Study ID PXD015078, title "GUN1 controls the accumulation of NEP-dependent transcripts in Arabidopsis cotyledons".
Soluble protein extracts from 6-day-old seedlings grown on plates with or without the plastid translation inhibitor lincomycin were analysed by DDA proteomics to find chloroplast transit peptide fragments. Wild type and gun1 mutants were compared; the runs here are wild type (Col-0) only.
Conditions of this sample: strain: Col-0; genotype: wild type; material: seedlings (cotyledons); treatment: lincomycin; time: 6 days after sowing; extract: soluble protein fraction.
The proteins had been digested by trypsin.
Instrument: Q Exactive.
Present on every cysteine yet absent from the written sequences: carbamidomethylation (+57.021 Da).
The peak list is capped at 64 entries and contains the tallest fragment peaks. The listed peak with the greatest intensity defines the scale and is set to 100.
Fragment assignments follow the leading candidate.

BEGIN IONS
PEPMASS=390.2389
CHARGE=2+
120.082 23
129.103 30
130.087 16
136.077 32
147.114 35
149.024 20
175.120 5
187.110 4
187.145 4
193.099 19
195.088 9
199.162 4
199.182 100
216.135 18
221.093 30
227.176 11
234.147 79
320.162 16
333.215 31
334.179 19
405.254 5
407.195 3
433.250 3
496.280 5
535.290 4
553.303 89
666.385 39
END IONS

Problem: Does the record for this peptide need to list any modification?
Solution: No modification to report.

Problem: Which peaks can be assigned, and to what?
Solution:
ion	m/z
y1-H2O	129.103
y1-NH3	130.087
Y immonium	136.077
y1	147.114
int(VS)	187.110
int(GY-CO)	193.099
a2	199.182
y2-H2O	216.135
int(GY)	221.093
b2	227.176
y2	234.147
int(GYV)	320.162
y3	333.215
int(LGY)	334.179
int(GYVS)	407.195
int(LGYV)	433.250
y4	496.280
y5-H2O	535.290
y5	553.303
y6	666.385

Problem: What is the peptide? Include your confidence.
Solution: LLGYVSK
ID confidence: 0.99

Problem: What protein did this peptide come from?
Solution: Inosine-5'-monophosphate dehydrogenase 2 (At1g16350, Q9SA34), residues 141 to 147.

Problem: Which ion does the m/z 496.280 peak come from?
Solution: At m/z 496.280: y4, corresponding to the last 4 residues (YVSK), charge 1+.